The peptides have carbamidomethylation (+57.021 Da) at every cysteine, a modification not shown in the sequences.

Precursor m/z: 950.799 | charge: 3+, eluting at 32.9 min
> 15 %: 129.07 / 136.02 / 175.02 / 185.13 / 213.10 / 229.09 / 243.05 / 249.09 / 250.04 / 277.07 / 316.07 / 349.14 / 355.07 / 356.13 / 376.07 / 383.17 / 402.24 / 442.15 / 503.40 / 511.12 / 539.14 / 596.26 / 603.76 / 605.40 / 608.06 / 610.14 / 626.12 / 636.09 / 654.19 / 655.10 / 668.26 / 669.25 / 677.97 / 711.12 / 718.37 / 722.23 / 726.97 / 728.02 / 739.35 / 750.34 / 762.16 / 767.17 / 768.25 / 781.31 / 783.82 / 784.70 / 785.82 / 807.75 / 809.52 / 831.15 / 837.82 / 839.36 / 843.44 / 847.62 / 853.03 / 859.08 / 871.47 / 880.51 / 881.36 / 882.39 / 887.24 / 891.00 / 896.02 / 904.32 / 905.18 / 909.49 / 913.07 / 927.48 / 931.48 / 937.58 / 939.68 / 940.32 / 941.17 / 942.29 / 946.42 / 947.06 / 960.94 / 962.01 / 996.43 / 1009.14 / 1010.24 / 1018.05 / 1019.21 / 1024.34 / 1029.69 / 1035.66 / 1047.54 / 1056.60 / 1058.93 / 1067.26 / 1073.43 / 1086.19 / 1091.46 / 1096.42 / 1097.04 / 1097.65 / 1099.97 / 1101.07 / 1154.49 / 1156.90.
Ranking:
1. IYPDYYDIIQNPIDMNTIEHNIR - 0.99
Mods: none | Elemental formula: C128H192N32O40S | Matched intensity: 24% | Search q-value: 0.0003 | Measured neutral mass: 2849.375 Da | Order not fixed by the main ion series: I1-Y2, P3-Y5, Y6-D7, I9-Q10, P12-M15, N16-T17, N21-I22
Marked peaks: 136.02 is Y immonium, 175.02 is y1, 249.09 is a2, 277.07 is b2, 402.24 is y3, 539.14 is y4, 668.26 is y5, 669.25 is y5 iso1, 726.97 is y12 2+, 781.31 is y6, 783.82 is y13 2+, 859.08 is y21 3+, 904.32 is y15 2+, 960.94 is y16 2+, 996.43 is y8, 1035.66 is b17 2+, 1099.97 is y18 2+

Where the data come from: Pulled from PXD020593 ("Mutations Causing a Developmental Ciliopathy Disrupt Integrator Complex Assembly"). The study covers Drosophila melanogaster and Homo sapiens. Experimental condition: strain: S2. The protein sample was treated with trypsin for digestion. The measurements were made on Orbitrap Fusion. Low-resolution MS/MS; allow 0.5 m/z on fragment masses.